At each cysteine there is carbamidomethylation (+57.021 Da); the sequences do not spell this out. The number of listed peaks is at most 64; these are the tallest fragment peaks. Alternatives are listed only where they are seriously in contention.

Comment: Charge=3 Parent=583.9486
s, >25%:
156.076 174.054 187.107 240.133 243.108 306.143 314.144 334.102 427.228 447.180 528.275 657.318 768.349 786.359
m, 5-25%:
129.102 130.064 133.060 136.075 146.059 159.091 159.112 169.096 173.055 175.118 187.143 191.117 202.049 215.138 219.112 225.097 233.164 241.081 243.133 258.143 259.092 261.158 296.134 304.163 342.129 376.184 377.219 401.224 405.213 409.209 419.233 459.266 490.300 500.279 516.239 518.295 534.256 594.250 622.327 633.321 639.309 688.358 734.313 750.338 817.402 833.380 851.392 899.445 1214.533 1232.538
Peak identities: 156.08 -> y1 +H, 243.11 -> y2 +S, 314.14 -> y3 +A, 427.23 -> y4 +I, 528.28 -> y5 +T, 657.32 -> y6 +E, 786.36 -> y7 +E, 899.45 -> y8 +I, 1232.54 -> y10 +DW[Dioxidation], 187.11 -> b2 +VS, 258.14 -> b3 +A, 405.21 -> b4 +F, 518.30 -> b5 +I, 633.32 -> b6 +D, 851.39 -> b7 +W[Dioxidation], 225.10 -> y2-18, 296.13 -> y3-18, 639.31 -> y6-18, 768.35 -> y7-18, 1214.53 -> y10-18, 169.10 -> b2-18, 240.13 -> b3-18, 833.38 -> b7-18, 159.11 -> a2, 377.22 -> a4, 490.30 -> a5, 187.14 -> int. TI-28, 191.12 -> int. AF-28, 215.14 -> int. TI, 219.11 -> int. AF, 233.16 -> int. FI-28, 241.08 -> int. EE-18, 243.13 -> int. IE, 259.09 -> int. EE, 261.16 -> int. FI, 306.14 -> int. SAF, 334.10 -> int. DW[Dioxidation], 376.18 -> int. FID, 594.25 -> int. FIDW[Dioxidation], 159.09 -> Imm-W
Rank 1: VSAFIDW[Dioxidation]IEETIASH (probable, 90%)
Modifications: dioxidation on W7
Molecular formula: C79H116N18O27
Calculated mass: 1748.8257 Da
Precursor mass error: -1.0 ppm
Matched intensity: 76%
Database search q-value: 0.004
Neutral mass: 1748.824 Da
Order not fixed by the main ion series: V1-S2

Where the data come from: Digestion enzyme: trypsin.